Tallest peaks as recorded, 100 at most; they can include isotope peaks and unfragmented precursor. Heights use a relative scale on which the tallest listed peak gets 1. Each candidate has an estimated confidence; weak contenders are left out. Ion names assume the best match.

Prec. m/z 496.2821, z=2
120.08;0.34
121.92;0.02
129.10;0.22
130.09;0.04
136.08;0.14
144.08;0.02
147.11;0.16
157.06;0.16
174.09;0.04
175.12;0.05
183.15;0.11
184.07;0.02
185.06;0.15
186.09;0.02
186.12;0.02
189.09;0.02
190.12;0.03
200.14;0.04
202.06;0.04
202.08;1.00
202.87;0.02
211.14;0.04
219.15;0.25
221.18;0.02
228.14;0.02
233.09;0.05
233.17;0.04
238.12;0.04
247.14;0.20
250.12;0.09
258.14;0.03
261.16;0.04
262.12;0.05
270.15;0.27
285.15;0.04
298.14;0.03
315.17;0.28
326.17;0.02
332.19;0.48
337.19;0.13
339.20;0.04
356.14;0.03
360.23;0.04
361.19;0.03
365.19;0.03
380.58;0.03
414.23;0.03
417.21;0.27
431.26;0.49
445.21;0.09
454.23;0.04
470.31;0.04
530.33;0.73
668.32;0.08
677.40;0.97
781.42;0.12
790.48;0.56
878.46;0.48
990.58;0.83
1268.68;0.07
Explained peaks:
147.11	y1 +K
332.19	y3 +GQ
431.26	y4 +V
530.33	y5 +V
677.40	y6 +F
339.20	y6++
790.48	y7 +L
202.08	b2 +SN
315.17	b3 +L
129.10	y1-H2O
130.09	y1-NH3
258.14	y2-NH3
414.23	y4-NH3
184.07	b2-H2O
185.06	b2-NH3
298.14	b3-NH3
445.21	b4-NH3
174.09	a2
186.09	internal GQ
200.14	internal NL-CO
219.15	internal FV-CO
228.14	internal NL
233.17	internal LF-CO
247.14	internal FV
261.16	internal LF
285.15	internal VGQ
360.23	internal LFV
120.08	imm(F)
Candidates, best first:
1. SNLFVVGQK (near certain, 99%)
Mods: none; Calculated mass: 990.5498 Da; Bond coverage: 6 of 8; Organism: Trichoplusia ni; Stretches of unproven order: S1-N2, G7-Q8

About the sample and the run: Organisms in this study: Spodoptera frugiperda and Trichoplusia ni. Sample conditions: strain: High Five; material: cells; extract: tryptic peptides, high pH reversed-phase prefractionated; method: MaxQuant Andromeda peak list, HCD FTMS. Cleavage enzyme: trypsin. The peak lists were processed by MaxQuant, which moves fragments of known charge to their 1+ m/z.